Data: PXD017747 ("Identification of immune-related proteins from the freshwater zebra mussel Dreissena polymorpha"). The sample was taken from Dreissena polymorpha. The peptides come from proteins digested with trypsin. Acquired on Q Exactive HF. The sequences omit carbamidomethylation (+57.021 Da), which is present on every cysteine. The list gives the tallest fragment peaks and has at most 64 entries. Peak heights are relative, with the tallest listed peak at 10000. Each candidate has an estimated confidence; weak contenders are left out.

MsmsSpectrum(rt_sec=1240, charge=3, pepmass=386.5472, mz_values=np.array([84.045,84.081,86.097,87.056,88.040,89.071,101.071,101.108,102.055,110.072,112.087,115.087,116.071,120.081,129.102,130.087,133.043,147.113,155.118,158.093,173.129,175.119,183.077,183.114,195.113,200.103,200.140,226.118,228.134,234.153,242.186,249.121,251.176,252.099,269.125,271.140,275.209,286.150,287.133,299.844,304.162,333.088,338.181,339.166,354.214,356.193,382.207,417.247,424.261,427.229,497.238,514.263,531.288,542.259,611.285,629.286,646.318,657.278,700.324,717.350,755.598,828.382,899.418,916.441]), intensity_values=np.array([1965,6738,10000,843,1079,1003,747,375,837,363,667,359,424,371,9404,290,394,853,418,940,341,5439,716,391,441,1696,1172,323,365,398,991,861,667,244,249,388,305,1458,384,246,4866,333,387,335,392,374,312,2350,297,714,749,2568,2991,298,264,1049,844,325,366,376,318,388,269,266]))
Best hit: LKAQADNLER, 98%
PTMs: none; Molecular formula: C48H84N16O17; Matched intensity: 69%; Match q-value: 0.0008; Measured neutral mass: 1156.620 Da
Assignments: 84.045: E-H2O immonium; 84.081: K-NH3 immonium; 86.097: L/I immonium; 87.056: N immonium; 88.040: D immonium; 101.071: Q immonium; 101.108: K immonium; 102.055: E immonium; 112.087: R-NH3 immonium; 158.093: y1-NH3; 175.119: y1; 200.103: AQ internal; 200.140: KA internal; 228.134: NL internal; 242.186: b2; 271.140: AQA internal; 286.150: y2-H2O; 287.133: y2-NH3; 304.162: y2; 417.247: y3; 424.261: b4-NH3; 514.263: y4-NH3; 531.288: y4; 629.286: y5-NH3; 646.318: y5; 700.324: y6-NH3; 717.350: y6; 828.382: y7-NH3; 899.418: y8-NH3; 916.441: y8